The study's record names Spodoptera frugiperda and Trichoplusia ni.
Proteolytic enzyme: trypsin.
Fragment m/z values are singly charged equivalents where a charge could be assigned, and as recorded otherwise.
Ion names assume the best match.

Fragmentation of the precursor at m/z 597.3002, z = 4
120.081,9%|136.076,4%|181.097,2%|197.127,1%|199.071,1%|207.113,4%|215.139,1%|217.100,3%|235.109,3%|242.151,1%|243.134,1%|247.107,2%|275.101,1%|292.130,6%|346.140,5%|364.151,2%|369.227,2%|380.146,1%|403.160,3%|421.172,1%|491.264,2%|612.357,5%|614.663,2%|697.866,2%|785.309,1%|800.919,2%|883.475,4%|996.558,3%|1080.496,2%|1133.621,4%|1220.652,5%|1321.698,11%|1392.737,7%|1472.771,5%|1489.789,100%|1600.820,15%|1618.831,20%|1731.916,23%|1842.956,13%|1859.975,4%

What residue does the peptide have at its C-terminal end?
Arginine, i.e. R.

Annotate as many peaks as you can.
y3 = 369.227; y5 = 612.357; y8 = 883.475; y9 = 996.558; y10 = 1133.621; y11 = 1220.652; y12 = 1321.698; y13 = 1392.737; y14 = 1489.789; y15 = 1618.831; y16 = 1731.916; y17 = 1859.975; b2 = 235.109; b3 = 364.151; y14-NH3 = 1472.771; y15-H2O = 1600.820; y15-H2O 2+ = 800.919; y17-NH3 = 1842.956; b2-H2O = 217.100; b3-H2O = 346.140; a2 = 207.113; LE-CO internal = 215.139; QL internal = 242.151; LE internal = 243.134; YQ internal = 292.130; SEY internal = 380.146; EYQ-H2O internal = 403.160; EYQ internal = 421.172; imm(F) = 120.081; imm(Y) = 136.076

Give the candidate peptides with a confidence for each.
#1 FSEYQLEPATSHIAAESRPPR	99%

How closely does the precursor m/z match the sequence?
Calculated m/z: 597.3001; error: +0.2 ppm.

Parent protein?
Insulin receptor substrate 1 (LOC113497656, A0A7E5VXQ7, Trichoplusia ni), residues 529 to 549.

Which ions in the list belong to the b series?
b2 and b3.

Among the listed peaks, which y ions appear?
y3, y5, y8, y9, y10, y11, y12, y13, y14, y15, y16 and y17.